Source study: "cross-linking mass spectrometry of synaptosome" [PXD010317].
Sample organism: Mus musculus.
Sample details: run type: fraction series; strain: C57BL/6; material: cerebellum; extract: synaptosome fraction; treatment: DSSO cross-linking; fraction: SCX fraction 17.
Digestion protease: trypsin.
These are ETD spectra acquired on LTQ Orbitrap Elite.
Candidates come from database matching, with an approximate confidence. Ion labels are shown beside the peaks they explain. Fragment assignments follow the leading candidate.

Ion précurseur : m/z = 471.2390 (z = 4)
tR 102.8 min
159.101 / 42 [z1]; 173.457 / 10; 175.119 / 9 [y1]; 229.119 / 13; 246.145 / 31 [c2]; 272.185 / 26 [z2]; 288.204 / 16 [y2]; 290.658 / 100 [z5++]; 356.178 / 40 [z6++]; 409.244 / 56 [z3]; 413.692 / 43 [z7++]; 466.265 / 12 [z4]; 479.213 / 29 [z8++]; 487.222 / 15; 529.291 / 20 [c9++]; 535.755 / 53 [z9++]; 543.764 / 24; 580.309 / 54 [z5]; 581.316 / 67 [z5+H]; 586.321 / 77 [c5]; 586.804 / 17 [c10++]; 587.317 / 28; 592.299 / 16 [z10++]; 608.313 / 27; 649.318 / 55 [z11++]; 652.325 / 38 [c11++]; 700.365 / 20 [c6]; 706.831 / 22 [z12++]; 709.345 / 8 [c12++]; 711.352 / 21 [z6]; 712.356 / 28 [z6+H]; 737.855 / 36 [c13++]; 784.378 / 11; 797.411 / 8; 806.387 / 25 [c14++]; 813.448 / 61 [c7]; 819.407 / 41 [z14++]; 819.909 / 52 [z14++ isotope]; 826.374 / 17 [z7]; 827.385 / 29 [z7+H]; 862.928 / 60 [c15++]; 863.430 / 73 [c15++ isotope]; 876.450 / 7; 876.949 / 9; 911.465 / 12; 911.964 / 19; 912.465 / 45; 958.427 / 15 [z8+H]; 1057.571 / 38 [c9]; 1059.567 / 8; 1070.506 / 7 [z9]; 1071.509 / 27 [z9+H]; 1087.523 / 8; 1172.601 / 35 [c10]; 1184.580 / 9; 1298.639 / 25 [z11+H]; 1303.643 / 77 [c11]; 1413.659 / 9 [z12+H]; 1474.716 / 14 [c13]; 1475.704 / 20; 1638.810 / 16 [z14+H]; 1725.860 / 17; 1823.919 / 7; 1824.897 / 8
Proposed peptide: DIKPDNILMDMNGHIR - 99%
PTMs: none
Molecular formula: C79H132N24O25S2
Mass error: +1.7 ppm
Explained intensity: 84%
Cleavages seen: 13 of 15
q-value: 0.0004
Protein: Serine/threonine-protein kinase MRCK alpha (Cdc42bpa, Q3UU96)
Measured neutral mass: 1880.927 Da
Residues the ladder does not order: D1-I2, K3-P4